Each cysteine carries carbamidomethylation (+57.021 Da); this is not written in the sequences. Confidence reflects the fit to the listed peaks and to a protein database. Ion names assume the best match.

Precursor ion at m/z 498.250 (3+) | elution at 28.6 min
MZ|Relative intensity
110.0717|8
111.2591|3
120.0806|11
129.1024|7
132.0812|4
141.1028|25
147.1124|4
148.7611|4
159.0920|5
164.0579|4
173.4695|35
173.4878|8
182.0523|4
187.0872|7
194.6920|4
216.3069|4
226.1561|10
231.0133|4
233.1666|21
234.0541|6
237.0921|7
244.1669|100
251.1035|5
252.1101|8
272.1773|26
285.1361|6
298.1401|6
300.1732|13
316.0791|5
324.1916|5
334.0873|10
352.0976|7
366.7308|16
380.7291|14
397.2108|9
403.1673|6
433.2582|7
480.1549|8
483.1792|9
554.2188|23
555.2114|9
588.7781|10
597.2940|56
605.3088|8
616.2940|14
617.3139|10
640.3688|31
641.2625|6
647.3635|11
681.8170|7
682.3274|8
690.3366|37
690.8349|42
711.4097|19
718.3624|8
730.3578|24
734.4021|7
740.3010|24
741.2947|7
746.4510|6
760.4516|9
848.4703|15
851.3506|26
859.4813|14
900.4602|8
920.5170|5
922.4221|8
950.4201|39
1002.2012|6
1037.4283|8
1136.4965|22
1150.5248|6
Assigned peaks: 147.1124 -> y1 | 244.1669 -> y2 | 640.3688 -> y6 | 711.4097 -> y7 | 848.4703 -> y8 | 597.2940 -> y11²⁺ | 690.3366 -> y12²⁺ | 300.1732 -> b2 | 1150.5248 -> b10 | 129.1024 -> y1-H2O | 226.1561 -> y2-H2O | 588.7781 -> y11-NH3²⁺ | 681.8170 -> y12-NH3²⁺ | 616.2940 -> b11-H2O²⁺ | 272.1773 -> a2 | 298.1401 -> int(APE) | 397.2108 -> int(PEAV) | 483.1792 -> int(CNAH) | 110.0717 -> imm(H) | 159.0920 -> imm(W) | 690.8349 -> y12²⁺+i
Rank 1: LWCNAHAPEAVPK (99%)
Modifications: only the fixed ones
Monoisotopic mass: 1491.7293 Da
Intensity explained: 44%
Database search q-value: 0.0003
Observed mass: 1491.728 Da

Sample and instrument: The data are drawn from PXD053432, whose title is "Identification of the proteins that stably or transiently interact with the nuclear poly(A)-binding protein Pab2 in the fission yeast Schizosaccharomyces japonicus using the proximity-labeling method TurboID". This one is from Schizosaccharomyces japonicus. Experimental condition: material: vegetative cells; genotype: Pab2-TurboID fusion; treatment: bait: Pab2-TurboID proximity labeling; extract: streptavidin enrichment of biotinylated proteins. Digestion enzyme: trypsin. The measurements used Orbitrap Fusion as the mass spectrometer and HCD for fragmentation.